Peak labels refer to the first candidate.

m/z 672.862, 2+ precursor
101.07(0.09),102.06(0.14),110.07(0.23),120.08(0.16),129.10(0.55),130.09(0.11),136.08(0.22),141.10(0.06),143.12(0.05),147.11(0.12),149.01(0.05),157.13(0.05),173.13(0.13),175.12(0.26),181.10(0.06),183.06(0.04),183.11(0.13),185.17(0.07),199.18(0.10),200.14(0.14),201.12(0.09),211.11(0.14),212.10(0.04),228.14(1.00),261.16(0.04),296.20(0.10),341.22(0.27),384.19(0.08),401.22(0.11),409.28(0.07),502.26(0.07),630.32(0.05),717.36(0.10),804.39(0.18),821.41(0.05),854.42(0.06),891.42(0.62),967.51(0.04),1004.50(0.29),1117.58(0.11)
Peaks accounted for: y1 +R = 175.12, y3 +PE = 401.22, y4 +T = 502.26, y5 +Q = 630.32, y6 +S = 717.36, y7 +S = 804.39, y8 +S = 891.42, y9 +L = 1004.50, y10 +L = 1117.58, b2 +LN = 228.14, b3 +L = 341.22, y3-NH3 = 384.19, b2-NH3 = 211.11, a2 = 200.14, int. LS-CO = 173.13, int. LS-H2O = 183.11, int. LS = 201.12, imm Q = 101.07, imm E = 102.06
Top candidate: LNLLSSSQTPER, high
PTMs: none | Elemental formula: C56H97N17O21 | Share of listed intensity explained: 64% | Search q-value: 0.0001 | Protein: Iron-sulfur cluster-binding protein (KsCSTR_12560, Q1Q0G5) | Position in protein: 45-56 | Species: Kuenenia stuttgartiensis | Measured neutral mass: 1343.709 Da

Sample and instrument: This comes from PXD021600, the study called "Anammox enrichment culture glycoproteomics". Organisms in this study: Candidatus Kuenenia stuttgartensis and Candidatus Brocadia sapporoensis. Bead-beating lysis, TCA precipitation, reduction/alkylation, trypsin digestion, HLB desalting, optional ZIC glycopeptide enrichment or in-gel digestion; nanoLC C18 on Q Exactive Plus, DDA top10 (MS2 17K or 140K resolution). The sample: material: enrichment culture biomass. Enzyme: trypsin. Note that fragmentation was by HCD.